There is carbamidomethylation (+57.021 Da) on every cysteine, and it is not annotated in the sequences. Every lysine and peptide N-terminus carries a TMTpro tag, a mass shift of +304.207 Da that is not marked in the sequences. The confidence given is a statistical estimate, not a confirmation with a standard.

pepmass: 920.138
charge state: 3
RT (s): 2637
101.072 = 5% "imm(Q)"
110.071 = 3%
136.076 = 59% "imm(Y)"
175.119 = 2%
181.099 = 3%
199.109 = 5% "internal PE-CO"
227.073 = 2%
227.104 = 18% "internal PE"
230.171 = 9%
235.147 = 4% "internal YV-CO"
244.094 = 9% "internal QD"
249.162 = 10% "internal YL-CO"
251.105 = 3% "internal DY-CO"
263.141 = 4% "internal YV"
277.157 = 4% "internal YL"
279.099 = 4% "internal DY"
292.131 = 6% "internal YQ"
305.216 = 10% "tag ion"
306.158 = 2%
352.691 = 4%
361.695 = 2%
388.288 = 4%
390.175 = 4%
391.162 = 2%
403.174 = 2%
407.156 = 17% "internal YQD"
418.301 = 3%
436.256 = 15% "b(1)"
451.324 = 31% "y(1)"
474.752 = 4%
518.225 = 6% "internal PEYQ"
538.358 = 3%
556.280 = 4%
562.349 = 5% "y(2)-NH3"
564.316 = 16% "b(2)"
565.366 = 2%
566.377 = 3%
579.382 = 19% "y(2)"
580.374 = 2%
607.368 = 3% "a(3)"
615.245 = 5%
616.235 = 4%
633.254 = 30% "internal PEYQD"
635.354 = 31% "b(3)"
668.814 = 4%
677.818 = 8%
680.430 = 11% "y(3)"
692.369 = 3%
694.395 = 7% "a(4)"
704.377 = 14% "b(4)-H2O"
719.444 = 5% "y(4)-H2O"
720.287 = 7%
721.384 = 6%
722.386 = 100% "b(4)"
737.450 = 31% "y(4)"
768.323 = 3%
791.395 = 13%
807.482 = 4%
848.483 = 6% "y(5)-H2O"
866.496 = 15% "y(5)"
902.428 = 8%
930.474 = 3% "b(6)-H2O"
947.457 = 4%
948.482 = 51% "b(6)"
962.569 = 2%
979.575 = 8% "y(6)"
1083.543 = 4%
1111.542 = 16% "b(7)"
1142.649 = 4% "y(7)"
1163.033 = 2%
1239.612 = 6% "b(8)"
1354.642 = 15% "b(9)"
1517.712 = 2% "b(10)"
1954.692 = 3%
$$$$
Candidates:
- MQASPEYQDYVYLEGTQK (prob. 99%)
Calculated monoisotopic mass: 2757.3817 Da; Protein's organism: Mus musculus; Precursor neutral mass: 2757.392 Da; Order taken from the database: P5-E6

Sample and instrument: The sample under study is from Mus musculus. Conditions of this sample: material: medial prefrontal cortex. The proteins were cleaved with trypsin. Tandem mass spectra were obtained on Orbitrap Fusion Lumos.